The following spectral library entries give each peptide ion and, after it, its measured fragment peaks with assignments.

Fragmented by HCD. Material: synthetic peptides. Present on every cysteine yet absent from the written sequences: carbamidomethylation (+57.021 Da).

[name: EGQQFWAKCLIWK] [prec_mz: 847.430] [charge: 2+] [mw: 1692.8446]
m/z (Th)	I(rel)	Annotation
101.779	4
104.466	3
105.367	4
135.939	9
147.112	14	y(1)
159.091	10	immonium W
247.105	8
314.141	10
315.125	10	b(3)
315.179	10	y(2)-H2O
316.925	9
317.652	9
333.193	48	y(2)
388.308	10
487.149	9
505.939	9
572.244	10	b(5)-H2O
590.251	10	b(5)
597.150	9
626.832	10
719.392	11	y(5)
745.874	12	y(11)-NH3^2
783.412	13
838.424	100	precursor-H2O^2
854.102	9
918.525	26	y(7)
919.501	10
936.526	10
968.516	11
1104.600	34	y(8)
1205.063	11
1251.674	21	y(9)
1252.662	11
1343.669	10	b(11)-H2O
1361.660	37	b(11)
1407.834	9
1430.926	10
1489.975	9
1503.440	9
Chance of being right: 0.99

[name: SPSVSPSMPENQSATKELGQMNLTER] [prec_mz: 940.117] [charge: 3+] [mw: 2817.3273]
m/z (Th)	I(rel)	Annotation
129.102	4
157.097	19	a(2)
159.113	4	SV-CO internal
167.081	3	b(2)-H2O
175.119	6	y(1)
185.092	23	b(2)
187.108	4	SV internal
236.103	3
244.129	3	a(3)
254.113	37	b(3)-H2O
266.150	6	PSV-H2O internal
272.124	24	b(3)
274.140	5	SVS internal
284.160	4	PSV internal
323.135	4	PEN-H2O internal
325.187	10
335.171	10
341.145	5	PEN internal
343.197	13	a(4)
353.181	36	b(4)-H2O
371.192	20	b(4)
385.154	3
403.164	3	SPSM internal
405.209	4	y(3)
412.219	4
422.203	10
430.230	5	a(5)
440.214	19	b(5)-H2O
458.224	29	b(5)
469.203	3	PENQ internal
632.335	5	y(5)
755.338	6	b(8)-H2O
763.377	4	y(6)
773.350	7	b(8)
787.710	6
788.044	10
806.352	6
816.721	5
872.751	3
891.434	4	y(7)
910.451	7	y(16)^2
911.106	5	y(25)^3
911.442	10	y(25)^3 iso1
919.437	4
934.110	6	precursor-H2O^3
934.443	10	precursor-NH3^3
948.456	18	y(8)
1014.989	6	y(18)-NH3^2
1023.499	56	y(18)^2
1061.541	10	y(9)
1077.506	3
1089.018	9	y(19)^2
1132.535	10	y(20)^2
1172.056	5	y(21)-H2O^2
1172.553	13	y(21)-H2O^2 iso1
1181.062	100	y(21)^2
1190.582	13	y(10)
1215.571	4	y(22)-H2O^2
1216.070	10	y(22)-NH3^2
1224.578	69	y(22)^2
1274.112	8	y(23)^2
1317.629	11	y(24)^2
1419.726	4	y(12)
1577.801	4	y(14)
Chance of being right: 0.99

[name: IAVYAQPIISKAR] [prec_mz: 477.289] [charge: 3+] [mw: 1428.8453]
m/z (Th)	I(rel)	Annotation
101.071	2	immonium Q
120.081	2
129.102	3
136.076	19	immonium Y
143.118	5	AV-CO internal
147.112	1
157.133	22	a(2)
171.113	3	AV internal
175.119	3	y(1)
183.077	3
183.149	5	PI-CO internal
185.128	30	b(2)
200.103	8	AQ internal
207.113	6	YA-CO internal
211.144	3	PI internal
235.108	8	YA internal
235.144	16	VY-CO internal
239.174	3
246.156	1	y(2)
252.134	3
263.139	13	VY internal
284.197	4	b(3)
289.154	1
324.229	1	PII internal
334.176	12	AVY internal
351.202	4
363.166	9	YAQ internal
374.251	2	y(3)
392.755	22	y(7)^2
405.213	5	AVYA internal
422.239	1
447.779	12	y(8)-H2O^2
448.273	19	y(8)-NH3^2
456.784	1	y(8)^2
461.283	13	y(4)
462.220	2
462.299	2
474.784	3
492.303	6	y(9)^2
518.296	1	b(5)
533.272	1
565.323	2	y(10)-NH3^2
573.835	11	y(10)^2
574.365	21	y(5)
623.368	4	y(11)^2
646.359	2	b(6)
658.887	3	y(12)^2
687.452	6	y(6)
767.477	3	y(7)-NH3
784.503	100	y(7)
895.534	3	y(8)-NH3
912.563	10	y(8)
966.574	3	y(9)-NH3
983.597	13	y(9)
1146.656	3	y(10)
Chance of being right: 0.99